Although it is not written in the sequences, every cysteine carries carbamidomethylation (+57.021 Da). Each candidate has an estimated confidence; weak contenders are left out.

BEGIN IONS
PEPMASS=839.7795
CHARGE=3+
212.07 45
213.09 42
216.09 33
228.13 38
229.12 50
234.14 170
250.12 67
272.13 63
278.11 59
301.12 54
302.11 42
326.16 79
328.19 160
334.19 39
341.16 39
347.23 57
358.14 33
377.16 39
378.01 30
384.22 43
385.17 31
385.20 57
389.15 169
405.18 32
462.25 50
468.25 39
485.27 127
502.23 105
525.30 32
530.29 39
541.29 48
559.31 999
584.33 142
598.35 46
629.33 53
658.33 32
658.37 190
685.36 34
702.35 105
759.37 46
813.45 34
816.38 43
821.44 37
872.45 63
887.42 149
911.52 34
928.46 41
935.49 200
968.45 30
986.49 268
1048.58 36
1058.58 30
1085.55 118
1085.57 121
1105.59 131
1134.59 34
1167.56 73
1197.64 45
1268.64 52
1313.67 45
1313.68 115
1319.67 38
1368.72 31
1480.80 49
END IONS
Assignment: SDWIKEGAVVIDVGINYVPDISK (prob. 0.99)
Modifications: none; Theoretical neutral mass: 2516.3163 Da; Intensity explained: 59%; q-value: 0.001; From protein: C-1-tetrahydrofolate synthase, mitochondrial (MIS1, P09440); Position in protein: 253-275; Protein's organism: Saccharomyces cerevisiae; Precursor neutral mass: 2516.317 Da; Order not fixed by the main ion series: S1-W3, K5-E6, S22-K23
Labelled peaks:
234.14 y2 +SK
347.23 y3 +I
462.25 y4 +D
559.31 y5 +P
658.37 y6 +V
821.44 y7 +Y
935.49 y8 +N
468.25 y8(2+)
1048.58 y9 +I
1105.59 y10 +G
1319.67 y12 +DV
389.15 b3 +SDW
502.23 b4 +I
759.37 b6 +KE
816.38 b7 +G
887.42 b8 +A
986.49 b9 +V
1085.57 b10 +V
1313.68 b12 +ID
541.29 y5-18
213.09 int PD
228.13 int IN
272.13 int DVG
302.11 int DW

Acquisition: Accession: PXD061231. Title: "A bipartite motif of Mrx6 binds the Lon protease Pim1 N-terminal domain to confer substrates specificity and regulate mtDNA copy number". The biological material was derived from Saccharomyces cerevisiae. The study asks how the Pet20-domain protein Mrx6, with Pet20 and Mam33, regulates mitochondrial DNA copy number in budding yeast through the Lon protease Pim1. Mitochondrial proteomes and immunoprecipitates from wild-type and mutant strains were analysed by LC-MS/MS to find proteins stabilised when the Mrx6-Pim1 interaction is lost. Conditions of this sample: material: mitochondria. Digestion protease: trypsin. Mass spectrometer: impact II. These are deconvoluted peaks, so an ion of higher charge, the precursor included, can appear at its 1+ m/z.